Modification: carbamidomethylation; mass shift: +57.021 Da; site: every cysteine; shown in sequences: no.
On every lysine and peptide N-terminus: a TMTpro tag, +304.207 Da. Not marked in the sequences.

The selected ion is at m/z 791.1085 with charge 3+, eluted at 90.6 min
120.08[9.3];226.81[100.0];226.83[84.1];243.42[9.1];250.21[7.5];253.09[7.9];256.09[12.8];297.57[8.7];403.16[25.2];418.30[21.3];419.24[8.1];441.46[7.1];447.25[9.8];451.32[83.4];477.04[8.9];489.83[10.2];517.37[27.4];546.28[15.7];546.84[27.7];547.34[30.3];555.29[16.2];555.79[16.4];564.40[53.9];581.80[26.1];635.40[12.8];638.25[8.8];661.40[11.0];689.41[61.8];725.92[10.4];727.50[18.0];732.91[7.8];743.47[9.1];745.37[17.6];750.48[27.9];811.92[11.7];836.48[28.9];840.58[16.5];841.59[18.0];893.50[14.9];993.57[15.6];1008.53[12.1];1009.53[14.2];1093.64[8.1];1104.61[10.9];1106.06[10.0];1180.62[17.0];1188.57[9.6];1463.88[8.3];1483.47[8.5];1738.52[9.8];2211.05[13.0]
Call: IDGVFGDTAVVNEWLK
Conf.: 99%
Could also be: none
Intensity explained: 35%
Stretches of unproven order: D2-V4, T8-A9, N12-E13
Fragment assignments: 451.32 -> y1, 689.41 -> b4, 564.40 -> y2, 836.48 -> b5, 750.48 -> y3, 418.30 -> b1, 1180.62 -> b9, 993.57 -> y5, 893.50 -> b6, 1009.53 -> b7 13C, 1008.53 -> b7, 120.08 -> imm. F

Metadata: Proteins were proteolysed with trypsin. The spectra were recorded on Orbitrap Fusion Lumos.